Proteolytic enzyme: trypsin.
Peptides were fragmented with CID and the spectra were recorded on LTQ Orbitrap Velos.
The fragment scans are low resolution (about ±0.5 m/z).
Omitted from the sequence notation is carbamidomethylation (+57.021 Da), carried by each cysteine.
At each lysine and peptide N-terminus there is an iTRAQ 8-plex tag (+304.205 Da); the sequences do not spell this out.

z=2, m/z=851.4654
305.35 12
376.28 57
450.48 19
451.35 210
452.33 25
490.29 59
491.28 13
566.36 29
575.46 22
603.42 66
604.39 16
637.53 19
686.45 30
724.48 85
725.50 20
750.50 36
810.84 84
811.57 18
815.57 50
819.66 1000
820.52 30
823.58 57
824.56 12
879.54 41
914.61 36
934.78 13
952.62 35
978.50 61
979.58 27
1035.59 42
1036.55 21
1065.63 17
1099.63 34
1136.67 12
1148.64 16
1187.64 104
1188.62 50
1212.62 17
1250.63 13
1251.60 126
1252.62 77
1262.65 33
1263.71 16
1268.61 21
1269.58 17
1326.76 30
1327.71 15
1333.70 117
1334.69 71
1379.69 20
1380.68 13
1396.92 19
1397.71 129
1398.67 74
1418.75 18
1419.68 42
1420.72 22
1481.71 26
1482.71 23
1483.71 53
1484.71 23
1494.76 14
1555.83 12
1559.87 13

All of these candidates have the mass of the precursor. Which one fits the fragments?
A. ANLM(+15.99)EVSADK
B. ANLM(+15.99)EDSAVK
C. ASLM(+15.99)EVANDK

Best fit: A
How many b and y ions does each candidate match? 18 for A, 12 for B and 8 for C.

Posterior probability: 0.99
Peak annotations:
* 451.35 = y1
* 1251.60 = b9
* 724.48 = y4
* 1252.62 = b9 M+1
* 603.42 = b3
* 978.50 = b6
* 490.29 = b2
* 376.28 = b1
* 823.58 = y5
* 879.54 = b5
* 750.50 = b4
* 952.62 = y6
* 1099.63 = y7
* 1326.76 = y9
* 566.36 = y2
* 979.58 = b6 M+1
* 452.33 = y1 M+1
* 575.46 = a3
* 725.50 = y4 M+1
* 1065.63 = b7
* 604.39 = b3 M+1
* 1327.71 = y9 M+1
* 491.28 = b2 M+1
* 1136.67 = b8
* 824.56 = y5 M+1